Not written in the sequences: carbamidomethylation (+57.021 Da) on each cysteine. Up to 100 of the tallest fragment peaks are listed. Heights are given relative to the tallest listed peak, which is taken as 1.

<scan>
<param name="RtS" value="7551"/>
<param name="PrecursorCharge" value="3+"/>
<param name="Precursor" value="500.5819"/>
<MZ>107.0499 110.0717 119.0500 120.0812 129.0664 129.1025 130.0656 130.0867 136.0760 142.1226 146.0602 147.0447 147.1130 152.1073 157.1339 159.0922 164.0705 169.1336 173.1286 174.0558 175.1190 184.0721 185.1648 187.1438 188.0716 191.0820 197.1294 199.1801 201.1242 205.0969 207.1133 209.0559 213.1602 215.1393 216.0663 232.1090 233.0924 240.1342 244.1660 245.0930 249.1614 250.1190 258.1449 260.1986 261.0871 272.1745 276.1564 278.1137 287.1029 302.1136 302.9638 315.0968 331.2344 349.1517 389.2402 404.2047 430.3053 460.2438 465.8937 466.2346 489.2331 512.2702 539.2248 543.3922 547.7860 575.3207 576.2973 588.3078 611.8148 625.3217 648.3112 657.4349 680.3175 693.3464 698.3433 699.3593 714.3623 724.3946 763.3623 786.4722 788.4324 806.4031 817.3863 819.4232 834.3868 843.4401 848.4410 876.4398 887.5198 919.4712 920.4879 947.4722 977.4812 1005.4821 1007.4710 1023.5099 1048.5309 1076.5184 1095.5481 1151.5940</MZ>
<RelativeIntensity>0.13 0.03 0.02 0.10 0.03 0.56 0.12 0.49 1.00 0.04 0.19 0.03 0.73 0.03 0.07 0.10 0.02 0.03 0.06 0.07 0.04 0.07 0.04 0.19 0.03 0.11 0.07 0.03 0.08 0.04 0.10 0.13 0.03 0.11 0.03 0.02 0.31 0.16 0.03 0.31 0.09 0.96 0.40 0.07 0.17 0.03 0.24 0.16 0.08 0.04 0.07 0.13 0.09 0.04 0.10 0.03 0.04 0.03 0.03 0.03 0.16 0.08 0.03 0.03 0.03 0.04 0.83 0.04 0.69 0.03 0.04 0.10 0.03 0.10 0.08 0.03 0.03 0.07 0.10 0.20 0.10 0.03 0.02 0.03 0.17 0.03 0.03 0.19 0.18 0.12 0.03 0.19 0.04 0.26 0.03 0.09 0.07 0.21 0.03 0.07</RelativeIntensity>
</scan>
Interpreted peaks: 147.1130: y1; 276.1564: y2; 389.2402: y3; 575.3207: y4; 512.2702: y7^2+; 547.7860: y8^2+; 1151.5940: y9; 576.2973: y9^2+; 611.8148: y10^2+; 693.3464: y11^2+; 278.1137: b2; 349.1517: b3; 129.1025: y1-H2O; 130.0867: y1-NH3; 258.1449: y2-H2O; 843.4401: y6-NH3; 261.0871: b2-NH3; 250.1190: a2; 129.0664: int AG; 136.0760: Y immonium; 159.0922: W immonium
Peptide call: NYAGAYREWLEK
Confidence: 0.99
Runners-up: none in contention
Modifications: none | Elemental formula: C69H98N18O20 | Precursor mass error: +2.3 ppm | Protein: Thiosulfate:glutathione sulfurtransferase (TSTD1, Q8NFU3) | Protein positions: 102-113

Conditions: Taxon: Homo sapiens. The sample: material: high-grade serous ovarian tumour tissue; clinical group: high-grade serous ovarian cancer. Protease used: trypsin. Fragmented using HCD.